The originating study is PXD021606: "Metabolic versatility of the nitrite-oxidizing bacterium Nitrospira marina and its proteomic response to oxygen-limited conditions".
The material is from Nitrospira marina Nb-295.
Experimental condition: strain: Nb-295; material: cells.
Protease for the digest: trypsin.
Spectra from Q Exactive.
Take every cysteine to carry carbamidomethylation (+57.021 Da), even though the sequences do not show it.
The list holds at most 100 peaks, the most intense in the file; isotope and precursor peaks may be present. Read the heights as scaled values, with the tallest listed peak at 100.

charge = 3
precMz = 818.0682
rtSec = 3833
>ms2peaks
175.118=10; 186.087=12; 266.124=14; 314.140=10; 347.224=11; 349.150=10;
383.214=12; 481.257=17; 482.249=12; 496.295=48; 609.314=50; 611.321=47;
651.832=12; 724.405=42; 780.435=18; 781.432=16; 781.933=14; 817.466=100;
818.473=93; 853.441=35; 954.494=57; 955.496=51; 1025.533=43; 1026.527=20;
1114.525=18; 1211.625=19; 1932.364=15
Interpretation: VMIHQPM[+15.9949]GGFQGQATEIDIHAR (very high, 98%)
Mods: oxidation on M7 | Mass error: +1.6 ppm | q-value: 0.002 | Protein: ATP-dependent Clp protease proteolytic subunit (clpP, D8P9Y3) | Residues: 119-140 | Measured neutral mass: 2451.183 Da | Residues the ladder does not order: V1-H4, P6-F10, Q11-Q13, H20-A21
Fragment ions: [(175.12, "y1"), (186.09, "QG internal"), (266.12, "HQ internal"), (383.21, "y3"), (481.26, "b4"), (496.30, "y4"), (609.31, "b5"), (611.32, "y5"), (724.41, "y6"), (853.44, "y7"), (954.49, "y8"), (955.50, "y8 iso1"), (1025.53, "y9"), (1114.53, "b10")]